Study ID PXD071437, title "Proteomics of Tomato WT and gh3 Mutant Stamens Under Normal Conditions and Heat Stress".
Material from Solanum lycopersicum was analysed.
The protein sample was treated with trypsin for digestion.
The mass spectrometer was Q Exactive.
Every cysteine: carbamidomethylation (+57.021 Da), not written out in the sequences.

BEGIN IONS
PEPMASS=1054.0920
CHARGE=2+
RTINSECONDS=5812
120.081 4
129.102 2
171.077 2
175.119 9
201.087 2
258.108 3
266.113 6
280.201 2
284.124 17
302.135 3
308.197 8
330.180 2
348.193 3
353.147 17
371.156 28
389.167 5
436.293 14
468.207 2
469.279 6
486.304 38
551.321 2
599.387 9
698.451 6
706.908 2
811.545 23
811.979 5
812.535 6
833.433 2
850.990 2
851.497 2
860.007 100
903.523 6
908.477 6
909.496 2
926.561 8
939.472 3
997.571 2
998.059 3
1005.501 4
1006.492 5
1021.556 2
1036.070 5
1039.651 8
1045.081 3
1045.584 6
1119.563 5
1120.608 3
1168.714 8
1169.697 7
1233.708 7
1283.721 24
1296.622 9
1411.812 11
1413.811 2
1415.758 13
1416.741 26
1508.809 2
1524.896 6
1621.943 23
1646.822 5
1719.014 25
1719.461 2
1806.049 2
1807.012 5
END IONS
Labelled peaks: 860.007 y15^2, 486.304 y4, 371.156 b4-18, 1719.014 y15, 1283.721 y11, 1621.943 y14, 811.545 y7, 284.124 b3-18, 436.293 internal PPLK, 1411.812 y12, 1296.622 b12, 175.119 y1, 599.387 y5, 1039.651 y9, 308.197 internal PPL, 1168.714 y10, 926.561 y8, 698.451 y6, 1045.584 prec-17^2, 1524.896 y13, 903.523 y16^2, 469.279 y4-17, 389.167 b4, 302.135 b3, 1045.081 prec-18^2, 939.472 b9, 201.087 b2, 851.497 y15-17^2, 468.207 b5-18, 1508.809 b14, 997.571 y18^2, 1806.049 y16, 551.321 internal PPLKD, 850.990 y15-18^2
Peptide matches:
- [Acetyl]-ASTSPPLKDELDIVIPTIR: 90%
Chemical formula: C94H159N23O31
Calculated monoisotopic mass: 2106.1572 Da
Error: +5.8 ppm
Bond coverage: 16 of 18
Protein: UDP-arabinopyranose mutase (LOC101260112, A0A3Q7FLM7)
Residues: 2-20
Species: Solanum lycopersicum
Order not shown by the fragments: P16-I18